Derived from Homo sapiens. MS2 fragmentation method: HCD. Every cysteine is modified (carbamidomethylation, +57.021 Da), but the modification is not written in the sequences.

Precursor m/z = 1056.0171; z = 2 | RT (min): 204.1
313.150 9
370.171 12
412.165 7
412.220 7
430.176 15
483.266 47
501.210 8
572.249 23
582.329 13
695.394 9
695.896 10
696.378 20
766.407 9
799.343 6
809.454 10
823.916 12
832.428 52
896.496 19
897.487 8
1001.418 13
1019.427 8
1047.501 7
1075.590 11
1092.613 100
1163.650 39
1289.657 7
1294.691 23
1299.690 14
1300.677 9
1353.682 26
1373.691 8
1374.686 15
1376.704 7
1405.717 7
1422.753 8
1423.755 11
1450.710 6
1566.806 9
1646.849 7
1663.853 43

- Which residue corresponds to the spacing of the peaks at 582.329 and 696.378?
  Observed difference: 114.049. Matching residue: asparagine (N). Residue mass: 114.043.

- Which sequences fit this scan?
  TGMGTPGSQMAPVSLNVPRPN
Certainty: 99%

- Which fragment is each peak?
  483.266 [y4], 582.329 [y5], 696.378 [y6], 809.454 [y7], 896.496 [y8], 1092.613 [y10], 1163.650 [y11], 1294.691 [y12], 1422.753 [y13], 1566.806 [y15], 1663.853 [y16], 832.428 [y16++], 1019.427 [b11], 1075.590 [y10-NH3], 1405.717 [y13-NH3], 823.916 [y16-NH3++], 430.176 [b5-H2O], 799.343 [b9-H2O], 1001.418 [b11-H2O], 1047.501 [parent-NH3++], 313.150 [int(GTPG)], 370.171 [int(PGSQ)], 501.210 [int(PGSQM)], 572.249 [int(PGSQMA)], 1423.755 [y13 13C]

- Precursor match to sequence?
  Error -4.9 ppm vs. calculated m/z 1056.0222.

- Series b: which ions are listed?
  b11.

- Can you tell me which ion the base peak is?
  m/z 1092.613 is labelled y10, which refers to the last 10 residues (PVSLNVPRPN), charge 1+.

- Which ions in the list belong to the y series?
  y4, y5, y6, y7, y8, y10, y11, y12, y13, y15 and y16.